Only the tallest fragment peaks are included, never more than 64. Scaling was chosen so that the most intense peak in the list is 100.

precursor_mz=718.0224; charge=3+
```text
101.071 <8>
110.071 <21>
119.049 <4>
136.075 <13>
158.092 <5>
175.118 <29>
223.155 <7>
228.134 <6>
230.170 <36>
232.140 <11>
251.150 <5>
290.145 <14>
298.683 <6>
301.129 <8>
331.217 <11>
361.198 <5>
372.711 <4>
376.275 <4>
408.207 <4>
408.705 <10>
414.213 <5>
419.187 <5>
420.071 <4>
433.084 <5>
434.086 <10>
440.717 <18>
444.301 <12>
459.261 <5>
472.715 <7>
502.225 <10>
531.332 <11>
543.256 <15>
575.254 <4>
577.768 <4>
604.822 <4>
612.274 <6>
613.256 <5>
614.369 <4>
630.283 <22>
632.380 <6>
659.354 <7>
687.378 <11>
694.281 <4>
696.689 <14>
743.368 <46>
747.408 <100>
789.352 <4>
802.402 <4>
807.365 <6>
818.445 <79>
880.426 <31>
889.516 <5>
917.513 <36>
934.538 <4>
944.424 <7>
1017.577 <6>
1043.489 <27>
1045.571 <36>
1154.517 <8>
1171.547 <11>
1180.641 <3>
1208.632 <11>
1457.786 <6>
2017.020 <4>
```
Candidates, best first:
* [+229.1629]-TLSTDAVQYHLQM[+15.9949]EDR | confident
Chemical formula: C88[13C]4H147N24[15N]O32S
Bond coverage: 14 of 15
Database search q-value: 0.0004
Species: Mus musculus
Annotation: 175.12 [y1]; 290.15 [y2]; 419.19 [y3]; 694.28 [y5]; 807.37 [y6]; 944.42 [y7]; 472.72 [y7(2+)]; 331.22 [b1]; 444.30 [b2]; 531.33 [b3]; 632.38 [b4]; 747.41 [b5]; 818.45 [b6]; 917.51 [b7]; 1045.57 [b8]; 1208.63 [b9]; 158.09 [y1-NH3]; 502.23 [y4-CH4SO]; 630.28 [y5-CH4SO]; 743.37 [y6-CH4SO]; 789.35 [y6-H2O]; 880.43 [y7-CH4SO]; 440.72 [y7-CH4SO(2+)]; 1043.49 [y8-CH4SO]; 1171.55 [y9-CH4SO]; 614.37 [b4-H2O]; 889.52 [a7]; 1017.58 [a8]; 1180.64 [a9]; 696.69 [precursor-CH4SO(3+)]; 223.16 [internal HL-CO]; 228.13 [internal VQ]; 251.15 [internal HL]; 301.13 [internal YH]; 414.21 [internal YHL]; 101.07 [imm(Q)]; 110.07 [imm(H)]; 136.08 [imm(Y)]; 230.17 [whole tag]

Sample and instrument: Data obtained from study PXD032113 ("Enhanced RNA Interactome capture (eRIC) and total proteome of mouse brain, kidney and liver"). Sample species: Mus musculus. Conditions of this sample: strain: C57BL/6J; genotype: wild type. The protease used was trypsin. Data acquired on Orbitrap Fusion Lumos.